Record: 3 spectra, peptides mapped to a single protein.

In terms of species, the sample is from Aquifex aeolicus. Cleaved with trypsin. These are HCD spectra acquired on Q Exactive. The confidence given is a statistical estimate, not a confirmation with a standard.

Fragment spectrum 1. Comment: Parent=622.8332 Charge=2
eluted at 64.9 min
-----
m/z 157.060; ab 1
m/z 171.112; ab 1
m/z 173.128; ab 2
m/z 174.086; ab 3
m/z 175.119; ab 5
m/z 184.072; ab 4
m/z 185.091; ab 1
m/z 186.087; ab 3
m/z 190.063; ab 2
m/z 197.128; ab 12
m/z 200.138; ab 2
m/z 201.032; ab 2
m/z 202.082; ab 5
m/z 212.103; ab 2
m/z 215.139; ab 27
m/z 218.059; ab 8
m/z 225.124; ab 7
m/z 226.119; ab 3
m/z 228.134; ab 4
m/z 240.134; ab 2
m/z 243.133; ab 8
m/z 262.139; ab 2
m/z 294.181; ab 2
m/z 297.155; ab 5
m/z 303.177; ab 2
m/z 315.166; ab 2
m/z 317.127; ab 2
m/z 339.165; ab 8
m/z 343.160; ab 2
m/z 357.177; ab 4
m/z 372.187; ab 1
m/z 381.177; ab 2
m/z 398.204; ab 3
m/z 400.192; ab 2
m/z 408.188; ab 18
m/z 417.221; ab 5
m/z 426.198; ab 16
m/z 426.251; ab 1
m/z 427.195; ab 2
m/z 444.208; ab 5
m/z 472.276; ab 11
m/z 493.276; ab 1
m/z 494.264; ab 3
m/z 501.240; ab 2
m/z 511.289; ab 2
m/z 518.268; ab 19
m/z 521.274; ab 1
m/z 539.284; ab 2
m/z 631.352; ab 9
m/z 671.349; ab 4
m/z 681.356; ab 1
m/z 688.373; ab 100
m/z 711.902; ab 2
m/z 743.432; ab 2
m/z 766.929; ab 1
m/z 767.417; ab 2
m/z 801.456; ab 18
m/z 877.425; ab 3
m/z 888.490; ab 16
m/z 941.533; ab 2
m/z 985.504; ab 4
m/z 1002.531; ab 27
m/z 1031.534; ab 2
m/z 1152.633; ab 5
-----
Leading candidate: EINSIGITNQR
How sure: confident, 99%
Peak labels: 171.11: int IG; 174.09: int NS-CO; 175.12: y1; 184.07: int NS-H2O; 200.14: int IN-CO; 202.08: int NS; 215.14: a2; 225.12: b2-H2O; 228.13: int IN; 243.13: b2; 297.16: int INS-H2O; 303.18: y2; 315.17: int INS; 339.17: b3-H2O; 357.18: b3; 372.19: int NSIG; 400.19: y3-NH3; 417.22: y3; 426.20: b4-H2O; 444.21: b4; 501.24: y4-NH3; 518.27: y4; 539.28: b5-H2O; 631.35: y5; 671.35: y6-NH3; 688.37: y6; 801.46: y7; 888.49: y8; 985.50: y9-NH3; 1002.53: y9

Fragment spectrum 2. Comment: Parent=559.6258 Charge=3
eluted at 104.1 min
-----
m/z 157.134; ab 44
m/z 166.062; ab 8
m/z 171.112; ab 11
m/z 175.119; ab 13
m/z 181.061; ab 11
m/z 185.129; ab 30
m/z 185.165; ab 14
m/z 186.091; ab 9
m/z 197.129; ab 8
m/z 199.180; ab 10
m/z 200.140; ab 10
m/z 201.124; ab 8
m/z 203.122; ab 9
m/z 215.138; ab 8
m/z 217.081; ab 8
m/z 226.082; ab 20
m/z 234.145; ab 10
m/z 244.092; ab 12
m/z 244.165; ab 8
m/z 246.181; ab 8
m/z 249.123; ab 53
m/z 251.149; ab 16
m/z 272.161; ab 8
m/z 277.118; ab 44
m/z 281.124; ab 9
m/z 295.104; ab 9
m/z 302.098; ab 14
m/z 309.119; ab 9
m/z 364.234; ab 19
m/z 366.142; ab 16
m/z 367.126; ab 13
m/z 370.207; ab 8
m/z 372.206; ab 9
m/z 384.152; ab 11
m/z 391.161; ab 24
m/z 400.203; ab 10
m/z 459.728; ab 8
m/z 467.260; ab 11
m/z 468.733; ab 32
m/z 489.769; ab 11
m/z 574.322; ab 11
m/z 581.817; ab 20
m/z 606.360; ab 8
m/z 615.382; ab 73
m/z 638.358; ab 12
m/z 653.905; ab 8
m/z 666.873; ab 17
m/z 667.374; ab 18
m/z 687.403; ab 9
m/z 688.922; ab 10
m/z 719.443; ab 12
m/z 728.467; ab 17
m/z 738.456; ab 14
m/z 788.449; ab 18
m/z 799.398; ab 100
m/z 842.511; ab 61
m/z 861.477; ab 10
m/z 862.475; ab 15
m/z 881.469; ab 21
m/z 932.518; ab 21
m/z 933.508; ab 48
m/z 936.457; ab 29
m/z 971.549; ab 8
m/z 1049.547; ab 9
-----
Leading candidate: ENTGLLLHPYFSASK
How sure: confident, 99%
Peak labels: 226.08: b2-H2O; 234.15: y2; 244.09: b2; 272.16: int TGL; 364.23: int LLH; 384.15: b4-H2O; 400.20: y7++; 459.73: y8-H2O++; 468.73: y8++; 581.82: y10++; 638.36: y11++; 666.87: y12++; 667.37: y12++ 13C; 799.40: y7; 936.46: y8; 1049.55: y9

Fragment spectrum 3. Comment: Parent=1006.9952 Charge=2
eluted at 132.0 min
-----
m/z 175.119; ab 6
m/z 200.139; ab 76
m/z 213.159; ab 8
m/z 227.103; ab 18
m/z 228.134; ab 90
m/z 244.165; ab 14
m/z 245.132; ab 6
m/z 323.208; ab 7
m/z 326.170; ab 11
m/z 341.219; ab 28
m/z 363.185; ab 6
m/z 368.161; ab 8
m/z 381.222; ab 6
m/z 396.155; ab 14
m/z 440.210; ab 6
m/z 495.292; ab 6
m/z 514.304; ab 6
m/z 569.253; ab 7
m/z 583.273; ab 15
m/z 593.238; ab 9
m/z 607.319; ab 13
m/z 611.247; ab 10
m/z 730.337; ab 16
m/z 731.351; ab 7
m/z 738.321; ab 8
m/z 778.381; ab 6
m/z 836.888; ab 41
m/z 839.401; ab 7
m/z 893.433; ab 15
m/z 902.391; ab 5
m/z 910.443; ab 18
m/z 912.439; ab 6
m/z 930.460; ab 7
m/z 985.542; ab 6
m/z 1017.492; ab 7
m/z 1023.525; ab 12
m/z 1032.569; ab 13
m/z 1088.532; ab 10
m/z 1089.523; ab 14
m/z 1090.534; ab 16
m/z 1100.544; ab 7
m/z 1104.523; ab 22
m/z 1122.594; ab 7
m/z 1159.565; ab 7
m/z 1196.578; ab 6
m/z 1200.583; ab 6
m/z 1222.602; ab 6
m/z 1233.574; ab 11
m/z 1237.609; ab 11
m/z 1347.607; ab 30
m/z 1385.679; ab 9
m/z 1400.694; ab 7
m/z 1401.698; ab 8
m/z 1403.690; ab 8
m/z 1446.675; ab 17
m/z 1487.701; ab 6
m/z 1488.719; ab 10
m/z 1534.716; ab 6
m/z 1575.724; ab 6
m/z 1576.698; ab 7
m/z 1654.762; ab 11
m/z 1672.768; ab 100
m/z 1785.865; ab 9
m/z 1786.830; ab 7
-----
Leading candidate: NILPEVNESSSLFGYTDK
How sure: confident, 99%
Peak labels: 200.14: a2; 227.10: int PE; 228.13: b2; 323.21: b3-H2O; 326.17: int PEV; 341.22: b3; 363.19: y3; 368.16: int FGY; 569.25: int PEVNE; 583.27: y5; 730.34: y6; 836.89: y15++; 893.43: y16++; 912.44: y8-H2O; 930.46: y8; 1017.49: y9; 1104.52: y10; 1233.57: y11; 1347.61: y12; 1446.68: y13; 1575.72: y14; 1654.76: y15-H2O; 1672.77: y15; 1785.87: y16

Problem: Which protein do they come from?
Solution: Glycerol kinase (glpK, O66746).

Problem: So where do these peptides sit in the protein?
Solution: EINSIGITNQR (69-79), ENTGLLLHPYFSASK (120-134), NILPEVNESSSLFGYTDK (206-223).

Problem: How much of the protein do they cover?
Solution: The peptides include 44 of the 492 residues of the protein (9%).